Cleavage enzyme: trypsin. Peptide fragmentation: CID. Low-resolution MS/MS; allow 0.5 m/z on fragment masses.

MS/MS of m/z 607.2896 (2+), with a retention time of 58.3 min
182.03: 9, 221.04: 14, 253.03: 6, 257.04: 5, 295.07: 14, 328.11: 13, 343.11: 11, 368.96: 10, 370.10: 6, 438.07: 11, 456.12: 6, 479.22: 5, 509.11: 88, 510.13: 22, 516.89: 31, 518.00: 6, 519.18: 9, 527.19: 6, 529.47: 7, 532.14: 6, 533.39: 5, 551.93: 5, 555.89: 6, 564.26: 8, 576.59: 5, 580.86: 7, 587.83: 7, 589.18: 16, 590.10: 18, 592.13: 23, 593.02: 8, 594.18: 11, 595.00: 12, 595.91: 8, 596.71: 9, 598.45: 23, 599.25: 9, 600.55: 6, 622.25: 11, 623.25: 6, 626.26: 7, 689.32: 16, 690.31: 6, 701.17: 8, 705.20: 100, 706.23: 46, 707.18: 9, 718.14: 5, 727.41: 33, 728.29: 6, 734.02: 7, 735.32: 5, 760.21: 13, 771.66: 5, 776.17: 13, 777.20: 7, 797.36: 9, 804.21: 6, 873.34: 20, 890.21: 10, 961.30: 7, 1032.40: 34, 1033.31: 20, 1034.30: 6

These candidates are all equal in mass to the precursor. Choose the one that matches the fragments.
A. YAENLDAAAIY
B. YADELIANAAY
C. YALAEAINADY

B, sequence YADELIANAAY.

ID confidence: secure
Fragment assignments: 182.03 [y1], 253.03 [y2], 438.07 [y4], 509.11 [y5], 622.25 [y6], 735.32 [y7], 592.13 [b5], 705.20 [b6], 776.17 [b7], 890.21 [b8], 1032.40 [b10], 873.34 [b8-NH3], 598.45 [parent-H2O²⁺], 510.13 [y5+i], 593.02 [b5+i], 623.25 [y6+i], 706.23 [b6+i], 777.20 [b7+i], 1033.31 [b10+i]